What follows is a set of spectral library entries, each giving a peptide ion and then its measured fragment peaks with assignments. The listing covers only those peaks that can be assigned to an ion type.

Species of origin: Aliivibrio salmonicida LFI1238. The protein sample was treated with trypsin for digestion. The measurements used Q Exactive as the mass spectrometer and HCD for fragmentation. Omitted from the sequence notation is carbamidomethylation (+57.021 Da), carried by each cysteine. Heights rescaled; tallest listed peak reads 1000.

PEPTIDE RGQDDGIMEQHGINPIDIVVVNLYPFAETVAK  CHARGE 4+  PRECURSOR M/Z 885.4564
245.128=59 (internal-PF)
313.187=52 (internal-VVN)
316.166=72 (internal-PFA)
326.171=253 (internal-PID)
327.202=51 (internal-VNL)
391.197=52 (internal-NLY)
418.267=82 (y4)
431.737=104 (y8^2+)
439.255=34 (internal-PIDI)
440.214=115 (internal-NPID)
445.209=129 (internal-PFAE)
457.215=81 (b4)
513.269=41 (y9^2+)
546.256=41 (internal-PFAET)
547.309=43 (y5)
572.243=125 (b5)
618.346=62 (y6)
626.292=41 (b17^3+)
626.628=65 (b17^3+ isotope)
629.264=31 (b6)
634.278=44 (b11^2+)
645.325=56 (internal-PFAETV)
662.790=104 (b12^2+)
663.986=55 (b18^3+)
697.008=31 (b19^3+)
697.343=53 (b19^3+ isotope)
719.330=199 (b13^2+)
742.348=77 (b7)
765.422=124 (y7)
776.352=592 (b14^2+)
824.878=41 (b15^2+)
838.759=45 (b23^3+)
839.098=78 (b23^3+ isotope)
844.456=32 (y8-H2O)
862.467=702 (y8)
873.382=39 (b8)
881.417=74 (b16^2+)
881.923=116 (b16^2+ isotope)
930.423=48 (b17-NH3^2+)
938.935=1000 (b17^2+)
995.476=549 (b18^2+)
1002.434=58 (b9)
1025.531=349 (y9)
1045.011=325 (b19^2+)
1094.546=161 (b20^2+)
1130.486=79 (b10)
1138.621=70 (y10)
1144.081=27 (b21^2+)
1201.107=59 (b22^2+)
1235.626=32 (y11-NH3)
1252.657=155 (y11)
1267.547=47 (b11)
1351.726=84 (y12)
1437.659=53 (b13)
1450.795=30 (y13)
1551.699=60 (b14)
Est. probability: 99%

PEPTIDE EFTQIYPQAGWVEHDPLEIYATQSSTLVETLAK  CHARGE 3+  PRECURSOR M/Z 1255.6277
259.107=445 (b2-H2O)
277.118=520 (b2)
277.154=134 (internal-IY)
297.155=226 (internal-PQA)
325.187=96 (internal-TQI-H2O)
326.170=146 (internal-DPL)
331.234=167 (y3)
340.186=186 (internal-PLE)
343.197=402 (internal-TQI)
354.180=97 (internal-PQAG)
359.171=509 (internal-FTQ-H2O)
360.155=680 (b3-H2O)
377.181=524 (internal-FTQ)
378.165=166 (b3)
382.135=116 (internal-EHD)
388.186=106 (internal-EIY-H2O)
405.213=83 (internal-QIY)
406.197=96 (internal-EIY)
432.281=543 (y4)
460.219=138 (internal-YPQA)
481.205=94 (internal-VEHD)
488.214=1000 (b4-H2O)
490.266=142 (internal-FTQI)
506.225=645 (b4)
540.256=177 (internal-PQAGW)
543.313=93 (y5-H2O)
561.324=534 (y5)
591.315=216 (a5)
601.298=633 (b5-H2O)
619.309=573 (b5)
639.324=168 (internal-PQAGWV)
660.392=390 (y6)
764.361=234 (b6-H2O)
773.476=191 (y7)
782.371=186 (b6)
874.524=202 (y8)
961.556=347 (y9)
1048.588=645 (y10)
1159.626=140 (y11-NH3)
1176.655=267 (y11)
1277.697=544 (y12)
1348.732=478 (y13)
1393.655=80 (b24-H2O^2+)
1483.750=166 (y27-NH3^2+)
1492.255=500 (y27^2+)
1511.796=469 (y14)
1565.283=85 (y28-NH3^2+)
1573.788=211 (y28^2+)
1624.881=193 (y15)
1753.920=86 (y16)
1964.059=383 (y18)
2079.084=87 (y19)
2080.088=126 (y19 isotope)
2216.148=82 (y20)
Est. probability: 99%

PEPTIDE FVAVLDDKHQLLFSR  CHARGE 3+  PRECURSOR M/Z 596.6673
175.119=259 (y1)
219.149=1000 (a2)
247.144=391 (b2)
262.151=91 (y2)
318.181=216 (b3)
344.144=63 (internal-LDD)
409.219=129 (y3)
450.756=150 (y7^2+)
514.804=78 (y8^2+)
522.304=137 (y4)
572.316=114 (y9^2+)
629.831=100 (y10^2+)
635.388=192 (y5)
686.373=286 (y11^2+)
735.906=102 (y12^2+)
762.916=46 (y13-NH3^2+)
763.448=212 (y6)
771.425=331 (y13^2+)
900.505=373 (y7)
1028.603=54 (y8)
1258.653=104 (y10)
Est. probability: 99%

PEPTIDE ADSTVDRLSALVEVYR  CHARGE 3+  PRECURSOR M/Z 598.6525
136.076=256 (Imm-Y)
157.133=191 (internal-AL-CO)
158.092=112 (y1-NH3)
159.076=396 (a2)
161.092=49 (internal-ST-CO)
171.076=80 (internal-ST-H2O)
173.128=530 (internal-TV-CO)
175.119=569 (y1)
183.113=104 (internal-TV-H2O)
185.128=116 (internal-AL)
185.165=129 (internal-LV-CO)
187.071=506 (b2)
189.087=59 (internal-ST)
201.123=266 (internal-TV)
213.159=73 (internal-LV)
229.118=202 (internal-VE)
256.092=103 (b3-H2O)
274.103=76 (b3)
321.155=281 (y2-NH3)
338.182=260 (y2)
342.202=51 (internal-LVE)
357.140=72 (b4-H2O)
437.250=533 (y3)
548.283=83 (y4-H2O)
566.293=1000 (y4)
603.353=319 (y10^2+)
660.865=299 (y11^2+)
665.361=836 (y5)
710.401=461 (y12^2+)
745.347=64 (b7)
760.924=288 (y13^2+)
761.426=296 (y6-NH3)
778.445=236 (y6)
795.435=59 (y14-H2O^2+)
795.937=69 (y14-H2O^2+ isotope)
804.440=791 (y14^2+)
804.941=930 (y14^2+ isotope)
849.481=168 (y7)
852.948=80 (y15-H2O^2+)
861.954=198 (y15^2+)
927.452=55 (b9-H2O)
936.513=158 (y8)
945.458=81 (b9)
988.504=106 (a10)
998.489=94 (b10-H2O)
1016.499=250 (b10)
1049.597=100 (y9)
1101.588=61 (a11)
1129.583=147 (b11)
Est. probability: 99%